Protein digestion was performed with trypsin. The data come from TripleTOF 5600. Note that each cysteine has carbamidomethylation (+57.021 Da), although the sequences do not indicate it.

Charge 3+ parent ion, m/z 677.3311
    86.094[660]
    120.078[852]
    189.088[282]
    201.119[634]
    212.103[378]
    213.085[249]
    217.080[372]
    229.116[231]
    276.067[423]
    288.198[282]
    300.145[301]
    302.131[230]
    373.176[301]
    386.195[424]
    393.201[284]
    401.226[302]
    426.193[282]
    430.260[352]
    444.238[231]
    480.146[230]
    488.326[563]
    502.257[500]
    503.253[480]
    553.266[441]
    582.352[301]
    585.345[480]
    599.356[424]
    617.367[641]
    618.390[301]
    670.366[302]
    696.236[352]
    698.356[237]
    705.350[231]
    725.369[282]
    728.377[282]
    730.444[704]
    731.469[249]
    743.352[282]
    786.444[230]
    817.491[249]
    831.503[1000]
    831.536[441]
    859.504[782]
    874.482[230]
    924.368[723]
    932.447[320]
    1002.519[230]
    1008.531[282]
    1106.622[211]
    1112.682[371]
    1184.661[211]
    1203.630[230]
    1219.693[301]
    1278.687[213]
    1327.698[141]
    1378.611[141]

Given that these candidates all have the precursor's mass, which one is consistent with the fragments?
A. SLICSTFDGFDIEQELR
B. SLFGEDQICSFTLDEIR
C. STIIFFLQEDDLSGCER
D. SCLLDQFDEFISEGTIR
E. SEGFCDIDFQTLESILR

Candidate E. The number of matched b and y ions is 1 for A, 1 for B, 1 for C, 1 for D and 9 for E.

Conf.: near certain, 99%
Marked peaks:
m/z 86.094: imm. L/I
m/z 120.078: imm. F
m/z 189.088: a2
m/z 217.080: b2
m/z 288.198: y2
m/z 488.326: y4
m/z 599.356: y5-H2O
m/z 617.367: y5
m/z 696.236: b6
m/z 725.369: y12++
m/z 730.444: y6
m/z 831.503: y7
m/z 1106.622: y9
m/z 1203.630: y10-H2O